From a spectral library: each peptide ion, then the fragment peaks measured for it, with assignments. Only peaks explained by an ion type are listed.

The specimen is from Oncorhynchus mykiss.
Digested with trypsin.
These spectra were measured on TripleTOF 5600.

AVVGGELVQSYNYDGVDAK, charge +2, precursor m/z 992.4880
<peaks>
mass:218.152, i:49, id:y2
mass:228.134, i:19, id:int. VQ
mass:244.093, i:46, id:int. GGE
mass:270.182, i:27, id:b3
mass:315.164, i:27, id:y3-H2O
mass:333.178, i:60, id:y3
mass:343.163, i:38, id:int. VGGE
mass:357.181, i:38, id:int. GGEL
mass:485.277, i:19, id:a6
mass:489.264, i:84, id:y5
mass:513.269, i:35, id:b6
mass:598.355, i:29, id:a7
mass:604.294, i:78, id:y6
mass:626.349, i:68, id:b7
mass:725.429, i:21, id:b8
mass:767.366, i:51, id:y7
mass:881.412, i:52, id:y8
mass:1044.464, i:51, id:y9
mass:1131.501, i:100, id:y10
mass:1241.527, i:22, id:y11-H2O
mass:1242.544, i:73, id:y11-NH3
mass:1259.566, i:95, id:y11
mass:1358.631, i:55, id:y12
</peaks>
How sure: 99%